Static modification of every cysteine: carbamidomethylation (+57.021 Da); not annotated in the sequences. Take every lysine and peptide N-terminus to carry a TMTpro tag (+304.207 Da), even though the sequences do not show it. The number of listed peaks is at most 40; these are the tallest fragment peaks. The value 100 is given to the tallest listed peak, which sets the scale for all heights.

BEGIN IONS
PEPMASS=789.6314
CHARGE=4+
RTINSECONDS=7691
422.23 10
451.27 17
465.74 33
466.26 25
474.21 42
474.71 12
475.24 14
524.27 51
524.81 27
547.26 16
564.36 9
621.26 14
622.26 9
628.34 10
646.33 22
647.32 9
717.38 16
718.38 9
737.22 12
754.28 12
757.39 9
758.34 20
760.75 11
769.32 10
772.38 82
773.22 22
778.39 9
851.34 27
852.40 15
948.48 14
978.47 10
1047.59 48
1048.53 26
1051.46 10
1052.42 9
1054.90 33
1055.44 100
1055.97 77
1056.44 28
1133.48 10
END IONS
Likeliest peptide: ANGVASSGVPQEAENEFLSLDDFPDSR - 90%
Calculated monoisotopic mass: 3154.5016 Da
Precursor mass error: -1.6 ppm
Share of listed intensity explained: 47%
From protein: Condensin-2 complex subunit H2 (NCAPH2, Q6IBW4)
Organism: Homo sapiens
Residues the ladder does not order: A1-G3, P10-L18, S19-L20, P24-R27
Ions assigned: 474.21 y4 | 524.27 b9^2 | 547.26 b3 | 621.26 y5 | 628.34 b4-H2O | 646.33 b4 | 647.32 b4 iso1 | 717.38 b5 | 718.38 b5 iso1 | 851.34 y7 | 852.40 y7 iso1 | 948.48 b8 | 1047.59 b9 | 1048.53 b9 iso1 | 1051.46 y9 | 1055.44 y18^2 | 1133.48 y20^2

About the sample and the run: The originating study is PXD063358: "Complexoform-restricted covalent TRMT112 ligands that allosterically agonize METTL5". Source species: Homo sapiens. Ramos cells treated with competitors (50 µM, 3 h) then alkyne probes (10 µM, 1 h); lysate click-conjugated to biotin-azide, streptavidin-enriched, on-bead trypsin digest, TMT labelled, fractionated; C18 nanoLC, Orbitrap MS3-based TMT quantification. The sample: strain: Ramos; material: cells; extract: streptavidin enrichment of probe-labelled proteins (protein-directed ABPP); method: TMT multiplex, MS3, Orbitrap; multiplexed conditions: DMSO or competitors FWG-1A, FWG-1B, FWG-2A, FWG-2B (50 µM, 3 h) followed by alkyne probes FWG-3A, FWG-3B, FWG-4A, FWG-4B (10 µM, 1 h); fraction: 04. Proteolysis: trypsin. Method used for fragmentation: CID. Fragment tolerance: 0.5 m/z.